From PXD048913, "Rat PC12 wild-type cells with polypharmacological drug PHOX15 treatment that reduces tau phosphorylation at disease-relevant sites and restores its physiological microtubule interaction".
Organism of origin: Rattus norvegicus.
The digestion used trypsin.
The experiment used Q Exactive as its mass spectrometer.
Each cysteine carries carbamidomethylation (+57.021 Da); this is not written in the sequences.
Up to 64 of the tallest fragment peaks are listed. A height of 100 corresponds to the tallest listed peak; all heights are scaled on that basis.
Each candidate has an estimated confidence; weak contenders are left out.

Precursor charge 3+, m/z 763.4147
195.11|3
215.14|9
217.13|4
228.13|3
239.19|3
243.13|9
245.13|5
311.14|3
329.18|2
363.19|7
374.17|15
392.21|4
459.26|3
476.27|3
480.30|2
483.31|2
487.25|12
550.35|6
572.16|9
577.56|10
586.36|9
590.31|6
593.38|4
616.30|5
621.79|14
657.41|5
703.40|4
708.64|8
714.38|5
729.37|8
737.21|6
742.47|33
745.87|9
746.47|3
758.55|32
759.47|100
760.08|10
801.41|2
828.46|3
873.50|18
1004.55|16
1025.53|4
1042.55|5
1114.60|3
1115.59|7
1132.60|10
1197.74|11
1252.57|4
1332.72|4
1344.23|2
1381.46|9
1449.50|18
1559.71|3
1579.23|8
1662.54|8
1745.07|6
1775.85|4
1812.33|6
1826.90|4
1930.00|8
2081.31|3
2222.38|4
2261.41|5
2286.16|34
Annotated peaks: 363.19: y3, 476.27: y4, 590.31: y5, 703.40: y6, 873.50: y8, 1004.55: y9, 1132.60: y10, 1332.72: y12, 243.13: b2, 487.25: b4, 616.30: b5, 828.46: b7, 1114.60: y10-H2O, 1115.59: y10-NH3, 1025.53: b9-H2O, 215.14: a2, 459.26: a4, 329.18: internal QSL, 374.17: internal EPF, 714.38: internal PFEIVQ
Candidates:
- IEPFEIVQSLQMLGLNISEK 99%
Calculated mass: 2287.2134 Da | Precursor error: +3.9 ppm | Cleavages seen: 12 of 19 | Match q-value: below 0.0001 | Source protein: Mitochondrial adenyl nucleotide antiporter SLC25A24 (Slc25a24, B1WC67) | Location: 106-125 | Species: Rattus norvegicus | Measured neutral mass: 2287.222 Da | Residues the ladder does not order: I1-E2, P3-F4, I6-V7, S9-L10, L13-G14, S18-K20